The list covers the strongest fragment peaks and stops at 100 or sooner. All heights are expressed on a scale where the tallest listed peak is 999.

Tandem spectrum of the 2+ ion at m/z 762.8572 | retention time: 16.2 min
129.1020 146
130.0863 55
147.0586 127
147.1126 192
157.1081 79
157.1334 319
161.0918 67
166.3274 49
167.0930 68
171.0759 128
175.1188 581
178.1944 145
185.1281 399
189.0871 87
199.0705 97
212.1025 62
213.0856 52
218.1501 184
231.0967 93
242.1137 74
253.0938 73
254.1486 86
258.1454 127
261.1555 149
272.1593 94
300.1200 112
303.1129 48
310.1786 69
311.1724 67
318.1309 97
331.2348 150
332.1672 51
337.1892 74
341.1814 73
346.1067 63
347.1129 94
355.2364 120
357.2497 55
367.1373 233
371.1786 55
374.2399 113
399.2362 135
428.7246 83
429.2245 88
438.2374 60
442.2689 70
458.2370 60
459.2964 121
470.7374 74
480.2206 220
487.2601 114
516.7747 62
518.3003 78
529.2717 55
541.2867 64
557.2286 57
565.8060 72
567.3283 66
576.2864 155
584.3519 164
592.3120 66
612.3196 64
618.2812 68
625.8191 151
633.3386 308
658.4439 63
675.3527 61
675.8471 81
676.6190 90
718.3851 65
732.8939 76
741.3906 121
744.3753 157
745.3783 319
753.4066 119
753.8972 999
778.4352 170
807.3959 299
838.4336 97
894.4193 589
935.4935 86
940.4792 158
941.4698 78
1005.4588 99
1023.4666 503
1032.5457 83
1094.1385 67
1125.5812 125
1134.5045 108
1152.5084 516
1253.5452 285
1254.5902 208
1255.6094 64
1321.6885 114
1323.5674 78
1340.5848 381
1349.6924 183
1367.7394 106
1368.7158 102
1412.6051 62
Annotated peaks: {"y1": 147.1126, "y2": 218.1501, "y3": 331.2348, "y4": 459.2964, "y6": 807.3959, "y7": 894.4193, "y8": 1023.4666, "y9": 1152.5084, "y10": 1253.5452, "y11": 1340.5848, "b2": 185.1281, "b3": 272.1593, "y1-H2O": 129.1020, "y1-NH3": 130.0863, "y4-NH3": 442.2689, "y8-H2O": 1005.4588, "y9-H2O": 1134.5045, "y10-H2O++": 618.2812, "y11-NH3": 1323.5674, "b3-H2O": 254.1486, "a2": 157.1334, "STE-H2O internal": 300.1200, "STE internal": 318.1309}
Proposed peptides:
* LASTEESM[+57.0215]C[+57.0215]QLAK	90%
Modifications: carbamidomethylation on M8 and carbamidomethylation on C9 | Error: +2.5 ppm | Explained intensity: 35% | Bond coverage: 10 of 12 | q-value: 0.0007 | Source protein: Huntingtin-interacting protein 1 (HIP1, O00291) | Location: 605-617 | Protein's organism: Homo sapiens | Neutral mass: 1523.700 Da | Stretches of unproven order: L1-A2, M8-C9

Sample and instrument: Source species: Homo sapiens. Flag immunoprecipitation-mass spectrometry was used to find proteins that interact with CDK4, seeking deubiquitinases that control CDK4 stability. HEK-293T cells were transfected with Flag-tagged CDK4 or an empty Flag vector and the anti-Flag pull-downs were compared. Experimental condition: strain: HEK-293T; material: cells; genotype: Flag-CDK4 overexpression; treatment: anti-Flag immunoprecipitation; time: 48 h after transfection; extract: Flag M2-agarose pull-down, SDS-PAGE. Proteolytic enzyme: trypsin. Note that the data were acquired on Orbitrap Fusion Lumos with HCD fragmentation.